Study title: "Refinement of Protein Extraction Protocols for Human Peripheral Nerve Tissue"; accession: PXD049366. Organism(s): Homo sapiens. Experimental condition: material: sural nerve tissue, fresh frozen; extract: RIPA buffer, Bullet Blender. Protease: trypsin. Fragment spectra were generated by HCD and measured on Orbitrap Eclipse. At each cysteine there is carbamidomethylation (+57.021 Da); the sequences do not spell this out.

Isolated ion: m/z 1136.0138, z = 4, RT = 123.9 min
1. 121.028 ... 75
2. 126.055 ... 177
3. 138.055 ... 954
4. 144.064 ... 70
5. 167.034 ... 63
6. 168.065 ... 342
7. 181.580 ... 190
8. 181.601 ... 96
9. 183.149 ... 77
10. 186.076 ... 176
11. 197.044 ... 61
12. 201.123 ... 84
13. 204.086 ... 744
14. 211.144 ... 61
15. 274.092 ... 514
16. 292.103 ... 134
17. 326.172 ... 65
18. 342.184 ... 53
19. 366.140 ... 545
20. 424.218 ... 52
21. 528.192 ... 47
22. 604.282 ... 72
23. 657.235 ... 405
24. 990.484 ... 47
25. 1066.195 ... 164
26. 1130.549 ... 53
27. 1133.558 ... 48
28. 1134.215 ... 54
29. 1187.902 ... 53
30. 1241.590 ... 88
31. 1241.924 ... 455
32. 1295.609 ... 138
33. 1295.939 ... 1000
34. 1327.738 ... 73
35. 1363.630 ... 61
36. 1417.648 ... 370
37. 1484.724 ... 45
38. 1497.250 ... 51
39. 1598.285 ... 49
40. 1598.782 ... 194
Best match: unknown